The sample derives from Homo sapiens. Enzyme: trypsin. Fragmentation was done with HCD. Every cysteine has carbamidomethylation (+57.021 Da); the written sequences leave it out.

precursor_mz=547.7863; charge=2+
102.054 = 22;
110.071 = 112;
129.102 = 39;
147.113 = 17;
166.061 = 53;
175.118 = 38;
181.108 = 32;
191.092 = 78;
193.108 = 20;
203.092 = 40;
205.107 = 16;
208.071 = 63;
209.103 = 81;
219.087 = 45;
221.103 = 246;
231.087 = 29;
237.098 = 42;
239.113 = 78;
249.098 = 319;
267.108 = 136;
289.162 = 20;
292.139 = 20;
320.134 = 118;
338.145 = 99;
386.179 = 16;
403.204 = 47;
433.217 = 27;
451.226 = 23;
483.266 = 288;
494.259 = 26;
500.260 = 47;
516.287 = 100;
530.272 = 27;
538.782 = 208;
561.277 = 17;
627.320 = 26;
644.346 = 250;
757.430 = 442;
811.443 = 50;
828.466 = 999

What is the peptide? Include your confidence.
[+42.0106]-SHALQLNNR
Certainty: 0.99
Other possibilities: none in contention

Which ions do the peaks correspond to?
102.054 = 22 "a1";
110.071 = 112 "imm. H";
129.102 = 39 "unknown";
147.113 = 17 "unknown";
166.061 = 53 "unknown";
175.118 = 38 "y1";
181.108 = 32 "int. HA-CO";
191.092 = 78 "unknown";
193.108 = 20 "unknown";
203.092 = 40 "unknown";
205.107 = 16 "unknown";
208.071 = 63 "unknown";
209.103 = 81 "int. HA";
219.087 = 45 "unknown";
221.103 = 246 "unknown";
231.087 = 29 "unknown";
237.098 = 42 "unknown";
239.113 = 78 "a2";
249.098 = 319 "b2-H2O";
267.108 = 136 "b2";
289.162 = 20 "y2";
292.139 = 20 "unknown";
320.134 = 118 "b3-H2O";
338.145 = 99 "b3";
386.179 = 16 "y3-NH3";
403.204 = 47 "y3";
433.217 = 27 "b4-H2O";
451.226 = 23 "b4";
483.266 = 288 "y8^2+";
494.259 = 26 "unknown";
500.260 = 47 "unknown";
516.287 = 100 "y4";
530.272 = 27 "unknown";
538.782 = 208 "parent-H2O^2+";
561.277 = 17 "b5-H2O";
627.320 = 26 "y5-NH3";
644.346 = 250 "y5";
757.430 = 442 "y6";
811.443 = 50 "y7-NH3";
828.466 = 999 "y7"

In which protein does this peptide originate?
Complement C4-A (C4A, P0C0L4), residues 1341 to 1349 (other genes whose proteins hold it: 1).

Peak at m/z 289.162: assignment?
Peak m/z 289.162 -> y2: the last 2 residues (NR), charge 1+.

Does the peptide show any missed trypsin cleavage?
There are none.